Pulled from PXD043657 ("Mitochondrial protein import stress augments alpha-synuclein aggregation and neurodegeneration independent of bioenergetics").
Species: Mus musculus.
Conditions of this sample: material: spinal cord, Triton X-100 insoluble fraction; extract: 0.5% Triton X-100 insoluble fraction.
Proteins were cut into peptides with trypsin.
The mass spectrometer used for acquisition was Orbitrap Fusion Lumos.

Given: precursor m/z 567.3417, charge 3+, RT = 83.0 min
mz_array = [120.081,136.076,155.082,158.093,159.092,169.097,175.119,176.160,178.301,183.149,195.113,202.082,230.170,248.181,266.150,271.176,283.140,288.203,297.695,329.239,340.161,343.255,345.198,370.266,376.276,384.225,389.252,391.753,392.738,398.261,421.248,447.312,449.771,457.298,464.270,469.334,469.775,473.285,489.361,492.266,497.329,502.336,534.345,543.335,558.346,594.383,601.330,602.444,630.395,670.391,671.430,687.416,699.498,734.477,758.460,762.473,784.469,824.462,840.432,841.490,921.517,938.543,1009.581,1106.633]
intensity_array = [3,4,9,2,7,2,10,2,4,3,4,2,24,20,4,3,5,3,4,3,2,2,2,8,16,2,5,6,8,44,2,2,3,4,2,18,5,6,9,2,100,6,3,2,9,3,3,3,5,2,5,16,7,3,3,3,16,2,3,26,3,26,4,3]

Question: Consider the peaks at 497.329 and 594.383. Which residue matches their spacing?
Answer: That is a gap of 97.054, so it matches proline (P) (residue mass 97.053).

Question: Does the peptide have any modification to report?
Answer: Yes. Modification list: a TMT 6/10/11-plex tag on the N-terminus.

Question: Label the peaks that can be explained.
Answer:
* 497.329 = b3
* 398.261 = b2
* 938.543 = y9
* 841.490 = y8
* 230.170 = tag ion
* 469.334 = a3
* 687.416 = y6
* 784.469 = y7
* 175.119 = y1
* 155.082 = PG internal
* 392.738 = y7++
* 370.266 = a2
* 502.336 = y4
* 283.140 = PGQ internal
* 389.252 = y3
* 630.395 = y5
* 469.775 = y9++
* 195.113 = PP internal
* 1009.581 = y10
* 266.150 = PPA internal
* 288.203 = y2
* 1106.633 = y11
* 762.473 = b6
* 734.477 = a6
* 594.383 = b4
* 271.176 = y2-NH3
* 921.517 = y9-NH3
* 824.462 = y8-NH3
* 158.093 = y1-NH3
* 421.248 = y8++
* 169.097 = PA internal
* 670.391 = y6-NH3
* 384.225 = y7-NH3++
* 340.161 = GPGQ internal

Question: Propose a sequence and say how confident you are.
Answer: (+229.16)-PAVPPAPGPGQLTLR [0.99]

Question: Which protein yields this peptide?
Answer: Synaptic vesicle membrane protein VAT-1 homolog (Vat1, Q62465), residues 81 to 95.